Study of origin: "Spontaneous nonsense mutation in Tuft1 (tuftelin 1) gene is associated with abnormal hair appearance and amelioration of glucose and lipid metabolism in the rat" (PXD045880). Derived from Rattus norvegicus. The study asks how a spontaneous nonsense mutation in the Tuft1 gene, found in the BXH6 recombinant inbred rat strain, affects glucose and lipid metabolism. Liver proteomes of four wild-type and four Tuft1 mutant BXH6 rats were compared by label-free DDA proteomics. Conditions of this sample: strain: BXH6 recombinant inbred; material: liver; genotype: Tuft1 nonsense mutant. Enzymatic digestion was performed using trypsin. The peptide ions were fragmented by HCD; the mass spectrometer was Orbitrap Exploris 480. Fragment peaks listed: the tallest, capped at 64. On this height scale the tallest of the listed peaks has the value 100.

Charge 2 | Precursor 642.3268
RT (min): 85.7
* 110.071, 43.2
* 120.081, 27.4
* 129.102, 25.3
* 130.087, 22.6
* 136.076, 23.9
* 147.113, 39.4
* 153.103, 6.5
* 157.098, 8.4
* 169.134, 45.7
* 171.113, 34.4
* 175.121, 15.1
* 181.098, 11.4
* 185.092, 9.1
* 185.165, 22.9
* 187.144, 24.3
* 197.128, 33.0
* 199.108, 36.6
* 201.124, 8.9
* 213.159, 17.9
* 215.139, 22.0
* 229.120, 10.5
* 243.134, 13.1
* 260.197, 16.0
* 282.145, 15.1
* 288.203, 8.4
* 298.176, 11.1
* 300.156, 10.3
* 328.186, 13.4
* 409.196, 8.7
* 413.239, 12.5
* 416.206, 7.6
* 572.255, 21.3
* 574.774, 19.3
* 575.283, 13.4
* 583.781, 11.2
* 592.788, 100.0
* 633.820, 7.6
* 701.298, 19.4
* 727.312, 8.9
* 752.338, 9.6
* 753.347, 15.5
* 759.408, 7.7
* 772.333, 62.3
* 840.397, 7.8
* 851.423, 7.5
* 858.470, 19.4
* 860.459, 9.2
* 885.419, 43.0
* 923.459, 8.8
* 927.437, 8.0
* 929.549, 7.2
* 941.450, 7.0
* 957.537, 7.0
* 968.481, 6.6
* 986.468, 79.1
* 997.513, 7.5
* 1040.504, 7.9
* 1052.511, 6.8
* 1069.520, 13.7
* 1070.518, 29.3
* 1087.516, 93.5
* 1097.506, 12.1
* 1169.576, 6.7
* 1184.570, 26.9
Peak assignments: 129.102 -> y1-H2O; 130.087 -> y1-NH3; 136.076 -> immonium Y; 147.113 -> y1; 169.134 -> a2; 171.113 -> internal PT-CO; 181.098 -> internal PT-H2O; 187.144 -> internal TL-CO; 197.128 -> b2; 199.108 -> internal PT; 215.139 -> internal TL; 260.197 -> y2; 282.145 -> internal PTT-H2O; 298.176 -> b3; 300.156 -> internal PTT; 409.196 -> y3; 413.239 -> internal PTTL; 572.255 -> y4; 583.781 -> y10-H2O 2+; 592.788 -> y10 2+; 701.298 -> y5; 772.333 -> y6; 885.419 -> y7; 986.468 -> y8; 1087.516 -> y9; 1184.570 -> y10
Top hit: VPTTLAEYC[+45.9877]IK 99%
Mods: methylthio (MMTS) blocking on C9 | Chemical formula: C57H94N12O17S2 | Calculated mass: 1282.6301 Da | Precursor mass error: +6.9 ppm | Intensity explained: 65% | Backbone bonds with an ion: 10 of 10 | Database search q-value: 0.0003 | Measured neutral mass: 1282.639 Da